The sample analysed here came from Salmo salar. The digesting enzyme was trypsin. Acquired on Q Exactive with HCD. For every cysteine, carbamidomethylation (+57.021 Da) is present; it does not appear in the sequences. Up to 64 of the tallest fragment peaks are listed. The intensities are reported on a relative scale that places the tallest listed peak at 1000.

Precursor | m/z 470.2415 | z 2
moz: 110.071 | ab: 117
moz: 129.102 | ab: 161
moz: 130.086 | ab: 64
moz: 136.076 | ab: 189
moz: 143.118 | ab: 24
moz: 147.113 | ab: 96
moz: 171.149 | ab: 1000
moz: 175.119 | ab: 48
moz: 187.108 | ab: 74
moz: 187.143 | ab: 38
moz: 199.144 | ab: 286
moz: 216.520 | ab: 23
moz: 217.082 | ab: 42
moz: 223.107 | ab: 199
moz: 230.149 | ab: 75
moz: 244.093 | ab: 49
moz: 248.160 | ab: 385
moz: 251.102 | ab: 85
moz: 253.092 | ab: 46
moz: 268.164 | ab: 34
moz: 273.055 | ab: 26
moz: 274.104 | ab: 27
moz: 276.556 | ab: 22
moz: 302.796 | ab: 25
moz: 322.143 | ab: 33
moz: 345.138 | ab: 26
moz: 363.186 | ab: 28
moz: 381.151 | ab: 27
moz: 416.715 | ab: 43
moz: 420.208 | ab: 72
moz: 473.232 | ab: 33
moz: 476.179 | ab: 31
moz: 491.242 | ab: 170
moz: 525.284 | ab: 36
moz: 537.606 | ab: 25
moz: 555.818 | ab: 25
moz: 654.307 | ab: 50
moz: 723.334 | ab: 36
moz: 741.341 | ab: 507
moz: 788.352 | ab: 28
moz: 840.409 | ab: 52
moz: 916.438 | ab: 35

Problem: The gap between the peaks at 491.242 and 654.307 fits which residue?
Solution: Measured gap 163.065 versus residue mass 163.063: a match to tyrosine (Y).

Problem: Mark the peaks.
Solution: 147.113 -> y1, 248.160 -> y2, 363.186 -> y3, 420.208 -> y4, 491.242 -> y5, 654.307 -> y6, 741.341 -> y7, 840.409 -> y8, 199.144 -> b2, 129.102 -> y1-H2O, 130.086 -> y1-NH3, 230.149 -> y2-H2O, 473.232 -> y5-H2O, 723.334 -> y7-H2O, 268.164 -> b3-H2O, 171.149 -> a2, 187.108 -> int VS, 217.082 -> int DT, 223.107 -> int SY-CO, 244.093 -> int AGD, 251.102 -> int SY, 274.104 -> int GDT, 345.138 -> int AGDT, 136.076 -> imm(Y)

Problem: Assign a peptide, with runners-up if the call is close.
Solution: VVSYAGDTK
Assignment confidence: confident, 99%

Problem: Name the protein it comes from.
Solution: Urokinase plasminogen activator surface receptor (LOC106578009, A0A1S3NA65), residues 73 to 81 (shared; other genes: 1).

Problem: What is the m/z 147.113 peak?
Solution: m/z 147.113 is assigned as y1, that is, the last residue (K), charge 1+.

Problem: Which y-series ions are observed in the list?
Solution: y1, y2, y3, y4, y5, y6, y7 and y8.